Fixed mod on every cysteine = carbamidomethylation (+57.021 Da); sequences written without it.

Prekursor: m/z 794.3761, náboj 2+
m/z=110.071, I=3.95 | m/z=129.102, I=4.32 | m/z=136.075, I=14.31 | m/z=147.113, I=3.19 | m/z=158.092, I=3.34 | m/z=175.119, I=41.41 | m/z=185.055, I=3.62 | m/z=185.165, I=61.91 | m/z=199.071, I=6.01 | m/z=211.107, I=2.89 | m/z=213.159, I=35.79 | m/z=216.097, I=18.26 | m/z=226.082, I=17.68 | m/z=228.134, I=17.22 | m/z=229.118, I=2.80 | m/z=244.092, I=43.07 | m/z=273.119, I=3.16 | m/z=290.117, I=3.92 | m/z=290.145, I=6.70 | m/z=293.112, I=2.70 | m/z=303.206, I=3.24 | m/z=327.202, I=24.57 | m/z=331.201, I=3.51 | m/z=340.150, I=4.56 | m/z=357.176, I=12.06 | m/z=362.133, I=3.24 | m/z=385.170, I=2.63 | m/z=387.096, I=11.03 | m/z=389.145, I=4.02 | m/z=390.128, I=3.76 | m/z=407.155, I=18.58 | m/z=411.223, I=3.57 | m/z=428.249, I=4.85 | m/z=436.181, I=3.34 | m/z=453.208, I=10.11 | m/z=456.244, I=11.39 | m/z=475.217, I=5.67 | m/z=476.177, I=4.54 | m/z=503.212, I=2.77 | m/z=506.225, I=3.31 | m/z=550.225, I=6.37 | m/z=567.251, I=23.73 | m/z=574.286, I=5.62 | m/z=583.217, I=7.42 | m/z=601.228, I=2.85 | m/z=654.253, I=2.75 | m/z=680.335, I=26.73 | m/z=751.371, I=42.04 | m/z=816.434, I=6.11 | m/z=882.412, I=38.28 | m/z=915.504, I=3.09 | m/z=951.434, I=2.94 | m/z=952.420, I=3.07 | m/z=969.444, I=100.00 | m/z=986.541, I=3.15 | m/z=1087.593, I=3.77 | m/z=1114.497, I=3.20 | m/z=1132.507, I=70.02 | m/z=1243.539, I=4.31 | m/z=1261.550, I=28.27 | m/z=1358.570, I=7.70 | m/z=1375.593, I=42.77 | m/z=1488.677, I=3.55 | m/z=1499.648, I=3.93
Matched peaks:
ion	m/z
y1	175.119
y2	290.145
y3	453.208
y4	567.251
y5	680.335
y6	751.371
y7	882.412
y8	969.444
y9	1132.507
y10	1261.550
y11	1375.593
y12	1488.677
b2	213.159
b3	327.202
b4	456.244
y1-NH3	158.092
y2-NH3	273.119
y3-NH3	436.181
y4-NH3	550.225
y8-H2O	951.434
y8-NH3	952.420
y9-H2O	1114.497
y10-H2O	1243.539
y11-NH3	1358.570
a2	185.165
a4	428.249
int(NE-CO)	216.097
int(NE-H2O)	226.082
int(LN)	228.134
int(NE)	244.092
int(SMA)	290.117
int(EY)	293.112
int(LNE)	357.176
int(NEY-H2O)	389.145
int(NEY)	407.155
int(LNYD)	506.225
Y immonium	136.075
Suggested sequence: VLNEYSMALNYDR - near certain
Modifications: none
Molecular formula: C69H106N18O23S
Mass error: -1.4 ppm
Intensity explained: 87%
From protein: ABC-type uncharacterized transport system (Cthe_2708, A3DIX8)
Location: 271-283
Order not fixed by the main ion series: none

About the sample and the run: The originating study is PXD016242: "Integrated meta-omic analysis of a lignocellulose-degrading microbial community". Conditions of this sample: organism: SEM1b microbial consortium (Ruminiclostridium thermocellum, Coprothermobacter proteolyticus, Methanothermobacter thermautotrophicus and others); material: cells from culture; medium: spruce cellulose medium; time: 18 h. Protein cleavage by trypsin. The mass spectrometer used was Q Exactive, with HCD as the fragmentation method.